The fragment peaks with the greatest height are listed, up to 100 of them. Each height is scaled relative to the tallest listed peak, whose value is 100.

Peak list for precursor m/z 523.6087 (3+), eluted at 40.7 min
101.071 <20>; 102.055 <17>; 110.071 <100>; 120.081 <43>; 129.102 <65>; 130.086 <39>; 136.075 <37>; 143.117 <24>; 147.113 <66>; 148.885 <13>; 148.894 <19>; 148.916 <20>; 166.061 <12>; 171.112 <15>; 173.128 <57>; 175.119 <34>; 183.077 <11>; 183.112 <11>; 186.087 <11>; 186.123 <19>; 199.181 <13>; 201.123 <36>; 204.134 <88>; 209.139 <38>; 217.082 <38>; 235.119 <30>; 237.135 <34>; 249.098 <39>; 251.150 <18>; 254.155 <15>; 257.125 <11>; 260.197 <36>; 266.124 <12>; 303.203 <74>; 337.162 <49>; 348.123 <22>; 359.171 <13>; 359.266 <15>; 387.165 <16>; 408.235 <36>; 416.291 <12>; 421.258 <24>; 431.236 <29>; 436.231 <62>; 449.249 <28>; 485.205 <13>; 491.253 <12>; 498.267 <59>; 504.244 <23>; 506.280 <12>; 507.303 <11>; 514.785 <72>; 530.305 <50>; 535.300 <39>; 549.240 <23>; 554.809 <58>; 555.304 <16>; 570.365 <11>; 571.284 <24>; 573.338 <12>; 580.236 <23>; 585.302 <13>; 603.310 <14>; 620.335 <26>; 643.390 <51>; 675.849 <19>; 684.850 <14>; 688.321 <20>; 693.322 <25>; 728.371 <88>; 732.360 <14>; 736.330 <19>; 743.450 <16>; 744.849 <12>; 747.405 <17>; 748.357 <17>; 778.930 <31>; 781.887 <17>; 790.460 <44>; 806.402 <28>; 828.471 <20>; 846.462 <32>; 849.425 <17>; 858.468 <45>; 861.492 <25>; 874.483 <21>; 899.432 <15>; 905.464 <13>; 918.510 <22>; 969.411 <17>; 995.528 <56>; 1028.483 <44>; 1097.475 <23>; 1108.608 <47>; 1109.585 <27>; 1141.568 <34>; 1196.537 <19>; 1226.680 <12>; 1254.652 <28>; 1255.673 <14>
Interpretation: LSEMLHDQQQVIK (99%)
Mods: none
Formula: C67H113N19O22S
Calculated mass: 1567.8028 Da
Cleavages seen: 9 of 12
From protein: histone acetyltransferase (GCN5B, S8F3V2)
Protein positions: 792-804
Organism: Toxoplasma gondii
Observed mass: 1567.804 Da
Labelled peaks:
110.07: immonium H
728.37: y12^2
147.11: y1
129.10: y1-H2O
498.27: y8^2
554.81: y9^2
173.13: a2
995.53: y8
1108.61: y9
858.47: y7
130.09: y1-NH3
201.12: b2
260.20: y2
620.34: y10^2
348.12: internal-SEM
101.07: immonium Q
675.85: y11-H2O^2
102.06: immonium E
359.27: y3
684.85: y11^2
183.11: b2-H2O

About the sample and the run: The analysed material came from Toxoplasma gondii ME49. Digested with trypsin. For these measurements the instrument was Orbitrap Eclipse.